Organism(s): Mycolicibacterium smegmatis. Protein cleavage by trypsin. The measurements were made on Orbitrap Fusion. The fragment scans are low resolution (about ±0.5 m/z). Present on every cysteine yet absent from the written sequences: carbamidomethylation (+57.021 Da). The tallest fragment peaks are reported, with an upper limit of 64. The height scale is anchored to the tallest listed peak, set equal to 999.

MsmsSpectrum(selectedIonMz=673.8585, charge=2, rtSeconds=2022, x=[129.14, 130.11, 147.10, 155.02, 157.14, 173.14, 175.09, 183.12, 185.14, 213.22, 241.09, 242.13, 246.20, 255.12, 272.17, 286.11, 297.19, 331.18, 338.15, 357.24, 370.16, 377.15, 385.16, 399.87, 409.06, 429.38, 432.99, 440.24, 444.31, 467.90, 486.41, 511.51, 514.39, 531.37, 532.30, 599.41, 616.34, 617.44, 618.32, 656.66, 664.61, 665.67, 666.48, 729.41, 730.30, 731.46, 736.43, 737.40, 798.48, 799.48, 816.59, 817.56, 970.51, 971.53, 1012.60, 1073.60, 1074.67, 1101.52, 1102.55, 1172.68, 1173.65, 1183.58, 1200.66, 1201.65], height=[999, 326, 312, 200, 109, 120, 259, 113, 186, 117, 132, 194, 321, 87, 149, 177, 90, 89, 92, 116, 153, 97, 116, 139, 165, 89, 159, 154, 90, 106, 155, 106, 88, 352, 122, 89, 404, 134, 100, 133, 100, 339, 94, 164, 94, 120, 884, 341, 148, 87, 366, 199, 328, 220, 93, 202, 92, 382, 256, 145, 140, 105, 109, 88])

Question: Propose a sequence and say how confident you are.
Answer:
1) RGSVTDLSPGMVK	99%

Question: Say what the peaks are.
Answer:
ion	m/z
y1	147.10
y2	246.20
y3	377.15
y5	531.37
y6	618.32
y7	731.46
b6	616.34
b7	729.41
b8	816.59
b10	970.51
b11	1101.52
b12	1200.66
b8-H2O	798.48
b12-NH3	1183.58
a1	129.14
a11	1073.60
a12 or y12-H2O	1172.68
prec-NH3++	665.67
y5 isotope	532.30
b6 isotope	617.44
b7 isotope	730.30
b8-H2O isotope	799.48
b8 isotope	817.56
b10 isotope	971.53
b11 isotope	1102.55
b12 isotope	1201.65

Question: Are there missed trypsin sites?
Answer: Yes; the enzyme missed 1, after R1.

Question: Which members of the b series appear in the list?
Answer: b6, b7, b8, b10, b11 and b12.

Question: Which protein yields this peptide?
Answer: Methyltransferase, UbiE/COQ5 family protein (MSMEG_1049, A0QRA8), residues 102 to 114.